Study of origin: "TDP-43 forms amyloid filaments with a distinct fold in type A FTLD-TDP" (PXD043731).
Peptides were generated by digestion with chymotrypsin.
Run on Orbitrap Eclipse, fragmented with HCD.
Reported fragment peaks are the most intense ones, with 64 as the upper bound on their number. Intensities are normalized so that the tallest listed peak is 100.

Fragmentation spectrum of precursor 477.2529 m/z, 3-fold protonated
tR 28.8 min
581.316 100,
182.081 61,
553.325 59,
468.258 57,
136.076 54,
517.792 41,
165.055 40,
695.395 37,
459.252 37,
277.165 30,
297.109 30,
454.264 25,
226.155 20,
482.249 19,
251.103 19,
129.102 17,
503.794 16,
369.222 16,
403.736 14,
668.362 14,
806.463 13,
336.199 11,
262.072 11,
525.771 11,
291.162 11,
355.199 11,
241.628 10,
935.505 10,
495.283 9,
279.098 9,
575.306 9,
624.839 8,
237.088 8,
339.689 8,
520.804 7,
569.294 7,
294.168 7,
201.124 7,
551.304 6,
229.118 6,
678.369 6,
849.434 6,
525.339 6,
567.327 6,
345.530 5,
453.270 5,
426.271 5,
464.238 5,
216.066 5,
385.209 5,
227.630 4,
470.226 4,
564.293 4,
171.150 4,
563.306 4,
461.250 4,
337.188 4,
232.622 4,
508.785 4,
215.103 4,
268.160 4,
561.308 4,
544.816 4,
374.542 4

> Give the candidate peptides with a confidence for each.
#1 HRTSVPKEVVDY | 0.99

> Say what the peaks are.
136.076,imm Y
182.081,y1
201.124,EV-CO internal
215.103,VD internal
226.155,PK internal
229.118,EV internal
232.622,b4-H2O++
241.628,b4++
279.098,y2-H2O
291.162,b5++
294.168,b2
297.109,y2
337.188,PKE-H2O internal
339.689,b6++
355.199,PKE internal
385.209,TSVP internal
403.736,b7++
454.264,VPKE internal
459.252,b8-H2O++
464.238,b4-H2O
468.258,b8++
482.249,b4
508.785,b9-H2O++
517.792,b9++
553.325,a5
563.306,b5-H2O
564.293,b5-NH3
567.327,b10++
581.316,b5
624.839,b11++
668.362,PKEVVD internal
678.369,b6
806.463,b7
849.434,y7
935.505,b8

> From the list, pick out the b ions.
b2, b4, b5, b6, b7, b8, b9, b10 and b11.

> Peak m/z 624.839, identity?
The m/z 624.839 peak is b11++, meaning the first 11 residues (HRTSVPKEVVD), charge 2+.